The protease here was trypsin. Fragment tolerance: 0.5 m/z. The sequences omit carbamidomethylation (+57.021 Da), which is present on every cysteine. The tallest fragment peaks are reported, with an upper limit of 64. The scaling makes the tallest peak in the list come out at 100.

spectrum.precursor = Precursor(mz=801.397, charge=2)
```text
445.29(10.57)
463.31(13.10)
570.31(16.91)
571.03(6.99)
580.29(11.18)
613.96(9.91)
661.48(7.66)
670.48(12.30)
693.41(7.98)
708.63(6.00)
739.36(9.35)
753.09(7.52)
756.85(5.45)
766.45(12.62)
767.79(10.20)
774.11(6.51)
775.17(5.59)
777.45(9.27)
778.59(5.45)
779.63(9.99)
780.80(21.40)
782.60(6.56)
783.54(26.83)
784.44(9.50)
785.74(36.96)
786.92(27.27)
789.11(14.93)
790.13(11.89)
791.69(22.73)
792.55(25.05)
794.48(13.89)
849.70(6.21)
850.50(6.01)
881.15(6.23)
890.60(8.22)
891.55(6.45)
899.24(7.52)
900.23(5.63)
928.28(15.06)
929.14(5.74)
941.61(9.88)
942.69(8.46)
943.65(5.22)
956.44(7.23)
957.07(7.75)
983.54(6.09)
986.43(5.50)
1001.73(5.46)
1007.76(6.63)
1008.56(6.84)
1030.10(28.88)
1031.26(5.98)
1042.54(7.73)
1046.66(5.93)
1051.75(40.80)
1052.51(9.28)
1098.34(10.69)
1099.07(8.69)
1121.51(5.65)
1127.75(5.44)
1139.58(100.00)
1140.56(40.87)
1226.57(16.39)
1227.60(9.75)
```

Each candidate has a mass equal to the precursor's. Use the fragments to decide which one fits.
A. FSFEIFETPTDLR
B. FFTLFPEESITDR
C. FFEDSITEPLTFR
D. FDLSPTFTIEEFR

D, namely FDLSPTFTIEEFR.

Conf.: 99%
Marked peaks: y4 at 580.29 | y5 at 693.41 | y6 at 794.48 | y7 at 941.61 | y8 at 1042.54 | y9 at 1139.58 | y9^2+ at 570.31 | y10 at 1226.57 | y10^2+ at 613.96 | y11^2+ at 670.48 | b4 at 463.31 | y6-NH3 at 777.45 | y9-H2O at 1121.51 | b4-H2O at 445.29 | prec-H2O^2+ at 792.55 | y6-NH3 13C at 778.59 | y9 13C at 1140.56 | y10 13C at 1227.60